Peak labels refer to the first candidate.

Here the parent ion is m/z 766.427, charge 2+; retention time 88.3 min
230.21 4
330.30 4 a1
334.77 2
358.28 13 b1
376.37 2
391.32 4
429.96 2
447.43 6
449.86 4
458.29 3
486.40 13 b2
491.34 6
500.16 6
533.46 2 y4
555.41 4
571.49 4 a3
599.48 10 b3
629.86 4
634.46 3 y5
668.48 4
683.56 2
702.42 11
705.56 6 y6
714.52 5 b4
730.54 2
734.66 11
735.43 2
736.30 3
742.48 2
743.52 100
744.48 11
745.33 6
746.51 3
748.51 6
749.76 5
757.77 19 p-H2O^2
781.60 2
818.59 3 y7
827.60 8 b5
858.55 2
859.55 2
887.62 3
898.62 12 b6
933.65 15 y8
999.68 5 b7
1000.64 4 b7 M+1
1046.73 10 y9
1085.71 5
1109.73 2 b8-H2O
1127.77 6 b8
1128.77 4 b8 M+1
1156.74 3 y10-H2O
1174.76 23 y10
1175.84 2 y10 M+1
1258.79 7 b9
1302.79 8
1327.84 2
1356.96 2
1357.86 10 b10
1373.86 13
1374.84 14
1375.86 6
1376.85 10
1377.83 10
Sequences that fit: {"[TMT6plex]-QQIS[Formyl]LATQMVR": "90%"}
Formula: C62[13C]4H115N18[15N]O20S
Monoisotopic mass: 1530.8391 Da
Explained intensity: 40%
Cleavages seen: 10 of 10
Species: Homo sapiens

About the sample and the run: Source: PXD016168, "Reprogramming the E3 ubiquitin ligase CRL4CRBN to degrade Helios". The sample analysed here came from Homo sapiens. The sample was digested using trypsin. Instrument: Orbitrap Fusion Lumos; fragmentation: CID. Fragment tolerance: 0.5 m/z.